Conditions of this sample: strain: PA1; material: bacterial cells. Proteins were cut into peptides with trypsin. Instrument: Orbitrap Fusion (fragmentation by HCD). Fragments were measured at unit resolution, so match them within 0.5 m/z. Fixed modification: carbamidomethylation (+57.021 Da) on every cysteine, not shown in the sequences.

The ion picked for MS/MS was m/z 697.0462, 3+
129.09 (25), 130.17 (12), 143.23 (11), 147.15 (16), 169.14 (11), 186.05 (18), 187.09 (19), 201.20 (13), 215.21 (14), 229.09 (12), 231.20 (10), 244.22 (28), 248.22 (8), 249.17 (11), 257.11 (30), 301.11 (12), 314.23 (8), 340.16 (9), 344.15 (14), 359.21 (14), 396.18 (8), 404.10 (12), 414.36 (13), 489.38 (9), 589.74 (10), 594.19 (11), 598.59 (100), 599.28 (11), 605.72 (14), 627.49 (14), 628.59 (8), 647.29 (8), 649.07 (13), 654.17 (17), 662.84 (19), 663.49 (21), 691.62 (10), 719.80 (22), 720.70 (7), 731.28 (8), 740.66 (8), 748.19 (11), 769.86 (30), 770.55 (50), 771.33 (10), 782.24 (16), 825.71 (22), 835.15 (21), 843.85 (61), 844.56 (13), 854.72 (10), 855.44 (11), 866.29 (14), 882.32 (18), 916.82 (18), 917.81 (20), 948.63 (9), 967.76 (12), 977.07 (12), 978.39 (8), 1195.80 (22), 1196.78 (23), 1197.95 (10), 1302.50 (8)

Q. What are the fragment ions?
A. y1 +K at 147.15, y4 +PAV at 414.36, y6 +GR at 627.49, y6++ at 314.23, y7 +L at 740.66, y8 +N at 854.72, y9 +I at 967.76, y11 +PM at 1195.80, y11++ at 598.59, y12++ +E at 662.84, y13++ +I at 719.80, y14++ +T at 769.86, y15++ +F at 843.85, b3 +AGQ at 257.11, b4 +F at 404.10, a3 or y2-NH3 at 229.09

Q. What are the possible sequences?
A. AGQFFTIEPMINLGRPAVK (prob. 99%)

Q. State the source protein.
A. Methionine aminopeptidase (map, A0A1S1P462), residues 210 to 228.

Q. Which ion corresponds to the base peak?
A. The peak at m/z 598.59 is assigned to y11++, which represents the last 11 residues (PMINLGRPAVK), charge 2+.

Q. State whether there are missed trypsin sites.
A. None.